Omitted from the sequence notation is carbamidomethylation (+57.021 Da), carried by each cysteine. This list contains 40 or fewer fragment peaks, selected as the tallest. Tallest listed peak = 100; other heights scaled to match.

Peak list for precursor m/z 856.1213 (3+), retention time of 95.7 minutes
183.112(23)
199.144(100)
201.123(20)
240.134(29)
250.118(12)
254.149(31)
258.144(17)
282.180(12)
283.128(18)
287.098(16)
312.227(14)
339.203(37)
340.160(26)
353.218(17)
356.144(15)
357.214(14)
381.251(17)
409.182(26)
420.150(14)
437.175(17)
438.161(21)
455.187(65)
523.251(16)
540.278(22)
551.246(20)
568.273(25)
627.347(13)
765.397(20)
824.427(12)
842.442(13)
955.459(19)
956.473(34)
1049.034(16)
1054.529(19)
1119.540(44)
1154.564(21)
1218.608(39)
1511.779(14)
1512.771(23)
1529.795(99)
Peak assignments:
m/z 627.35: y_5
m/z 842.44: y_7
m/z 956.47: y_8
m/z 1119.54: y_9
m/z 1218.61: y_10
m/z 1529.80: y_13
m/z 765.40: y_13(2+)
m/z 1049.03: y_19(2+)
m/z 199.14: b_2
m/z 312.23: b_3
m/z 824.43: y_7-H2O
m/z 1511.78: y_13-H2O
m/z 1512.77: y_13-NH3
m/z 381.25: b_4-H2O
m/z 183.11: internal IS-H2O
m/z 201.12: internal IS
m/z 240.13: internal APA
m/z 287.10: internal GND
m/z 340.16: internal PAGN
m/z 455.19: internal PAGND
m/z 568.27: internal PAGNDL
Possible identities: {"VVISAPAGNDLPTIVYNTNHETLK": 0.90}
Modifications: none
Chemical formula: C114H184N30O37
Precursor mass error: -0.7 ppm
Bonds covered: 9 of 23
Precursor neutral mass: 2565.342 Da

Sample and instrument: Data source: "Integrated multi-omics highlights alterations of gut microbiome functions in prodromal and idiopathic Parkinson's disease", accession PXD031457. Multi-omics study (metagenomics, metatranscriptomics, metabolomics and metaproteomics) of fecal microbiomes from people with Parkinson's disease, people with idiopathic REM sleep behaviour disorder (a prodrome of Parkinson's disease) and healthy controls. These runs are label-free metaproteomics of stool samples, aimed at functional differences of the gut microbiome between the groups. Conditions of this sample: organism: human gut metagenome; material: feces. Protein digestion was performed with trypsin. For these measurements the instrument was Q Exactive HF.